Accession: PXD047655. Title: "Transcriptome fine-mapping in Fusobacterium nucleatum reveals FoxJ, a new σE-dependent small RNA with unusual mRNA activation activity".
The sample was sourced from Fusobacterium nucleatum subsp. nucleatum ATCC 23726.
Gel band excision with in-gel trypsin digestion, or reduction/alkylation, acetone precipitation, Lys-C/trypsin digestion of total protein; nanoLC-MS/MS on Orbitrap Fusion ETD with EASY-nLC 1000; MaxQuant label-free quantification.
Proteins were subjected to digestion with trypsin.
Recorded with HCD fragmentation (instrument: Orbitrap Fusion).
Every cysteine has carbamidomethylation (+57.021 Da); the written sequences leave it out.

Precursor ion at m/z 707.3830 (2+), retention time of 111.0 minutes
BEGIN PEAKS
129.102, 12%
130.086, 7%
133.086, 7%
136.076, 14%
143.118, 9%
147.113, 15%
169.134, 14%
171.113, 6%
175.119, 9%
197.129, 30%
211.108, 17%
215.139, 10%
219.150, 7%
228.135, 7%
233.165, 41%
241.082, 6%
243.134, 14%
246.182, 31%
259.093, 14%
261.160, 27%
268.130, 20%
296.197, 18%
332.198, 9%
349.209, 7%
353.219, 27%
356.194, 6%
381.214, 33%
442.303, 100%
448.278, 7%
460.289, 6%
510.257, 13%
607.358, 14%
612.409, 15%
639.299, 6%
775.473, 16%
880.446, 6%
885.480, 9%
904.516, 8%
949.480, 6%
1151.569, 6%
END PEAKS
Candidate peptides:
  IN[Ammonia-loss]GLEEYGIPVVK: 0.65
  anything else: 0.35
Precursor neutral mass: 1412.751 Da
Assigned peaks: {"147.113": "y1", "246.182": "y2", "442.303": "y4", "612.409": "y6", "775.473": "y7", "904.516": "y8", "211.108": "b2", "268.130": "b3", "381.214": "b4", "510.257": "b5", "639.299": "b6", "129.102": "y1-H2O", "130.086": "y1-NH3", "1151.569": "b11-NH3", "353.219": "a4", "143.118": "GL-CO internal", "169.134": "PV-CO internal", "171.113": "GL internal", "197.129": "PV internal", "215.139": "LE-CO internal", "241.082": "EE-H2O internal", "243.134": "LE internal", "259.093": "EE internal", "296.197": "PVV internal", "136.076": "Imm-Y"}